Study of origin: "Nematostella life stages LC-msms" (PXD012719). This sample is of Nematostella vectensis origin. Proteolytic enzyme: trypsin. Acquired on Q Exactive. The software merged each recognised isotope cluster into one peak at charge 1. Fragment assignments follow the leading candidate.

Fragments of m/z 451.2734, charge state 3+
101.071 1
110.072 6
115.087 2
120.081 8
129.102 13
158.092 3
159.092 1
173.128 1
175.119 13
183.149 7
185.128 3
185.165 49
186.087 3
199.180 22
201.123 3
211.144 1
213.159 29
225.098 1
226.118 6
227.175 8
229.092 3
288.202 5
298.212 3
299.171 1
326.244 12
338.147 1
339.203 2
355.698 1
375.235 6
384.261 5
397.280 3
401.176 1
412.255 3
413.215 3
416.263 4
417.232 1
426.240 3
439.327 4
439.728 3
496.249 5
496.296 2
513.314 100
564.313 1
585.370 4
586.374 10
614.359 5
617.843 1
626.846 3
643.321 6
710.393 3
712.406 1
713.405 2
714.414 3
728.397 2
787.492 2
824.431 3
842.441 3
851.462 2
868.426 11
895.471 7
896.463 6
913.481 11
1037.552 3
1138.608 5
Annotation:
- y1 +R, 175.119
- y2 +L, 288.202
- y3 +Q, 416.263
- y4 +P, 513.314
- y5 +T, 614.359
- y6 +N, 728.397
- y7 +N, 842.441
- y8 +A, 913.481
- b2 +LV, 213.159
- b3 +I, 326.244
- b4 +I, 439.327
- y1-17, 158.092
- y5-17^2, 299.171
- y6-18, 710.393
- y6-18^2, 355.698
- y7-18, 824.431
- y7-17^2, 413.215
- y8-18, 895.471
- y8-17, 896.463
- a2, 185.165
- IA internal, 185.128
- AN internal, 186.087
- II-28 internal, 199.180
- PQ internal, 226.118
- II internal, 227.175
- NN internal, 229.092
- IIA internal, 298.212
- PQL internal, 339.203
- VIIA internal, 397.280
- ANNT internal, 401.176
- IIAN internal, 412.255
- imm Q, 101.071
Candidates, best first:
1) LVIIANNTPQLR	almost certain, 99%
Mods: none
Calculated mass: 1350.7983 Da
Share of listed intensity explained: 72%
Cleavages seen: 10 of 11
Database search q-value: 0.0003
Organism: Nematostella vectensis
Measured neutral mass: 1350.798 Da
Residues whose order the peaks leave open: L1-V2